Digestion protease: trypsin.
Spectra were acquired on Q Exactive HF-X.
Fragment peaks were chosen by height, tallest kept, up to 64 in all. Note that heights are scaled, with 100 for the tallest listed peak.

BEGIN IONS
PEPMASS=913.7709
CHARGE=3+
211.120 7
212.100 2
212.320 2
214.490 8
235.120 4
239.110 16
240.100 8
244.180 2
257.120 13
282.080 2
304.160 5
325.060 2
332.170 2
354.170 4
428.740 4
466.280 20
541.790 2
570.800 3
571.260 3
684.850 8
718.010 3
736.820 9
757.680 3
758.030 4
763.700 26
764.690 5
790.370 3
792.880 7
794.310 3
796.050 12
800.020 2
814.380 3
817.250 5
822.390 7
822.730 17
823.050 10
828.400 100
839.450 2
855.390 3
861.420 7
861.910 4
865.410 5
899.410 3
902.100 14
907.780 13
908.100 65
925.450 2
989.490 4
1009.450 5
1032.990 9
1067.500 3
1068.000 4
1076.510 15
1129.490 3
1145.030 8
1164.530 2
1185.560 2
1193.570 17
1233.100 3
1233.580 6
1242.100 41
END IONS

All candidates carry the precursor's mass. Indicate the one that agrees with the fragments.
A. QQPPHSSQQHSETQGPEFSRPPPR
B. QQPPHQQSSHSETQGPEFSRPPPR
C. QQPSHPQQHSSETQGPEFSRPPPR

A, sequence QQPPHSSQQHSETQGPEFSRPPPR.

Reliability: almost certain, 99%
Fragment annotation:
235.12 → int. PH
239.11 → b2-H2O
240.10 → b2-NH3
257.12 → b2
332.17 → int. PPH
428.74 → y7++
466.28 → y4
541.79 → y9++
571.26 → b5-NH3
684.85 → y12++
736.82 → b13++
792.88 → y14++
796.05 → y21+++
828.40 → y22+++
839.45 → y7-NH3
861.42 → y15++
907.78 → precursor-H2O+++
908.10 → precursor-NH3+++
925.45 → y16++
989.49 → y17++
1032.99 → y18++
1067.50 → y19-H2O++
1068.00 → y19-NH3++
1076.51 → y19++
1145.03 → y20++
1193.57 → y21++
1233.10 → y22-H2O++
1233.58 → y22-NH3++
1242.10 → y22++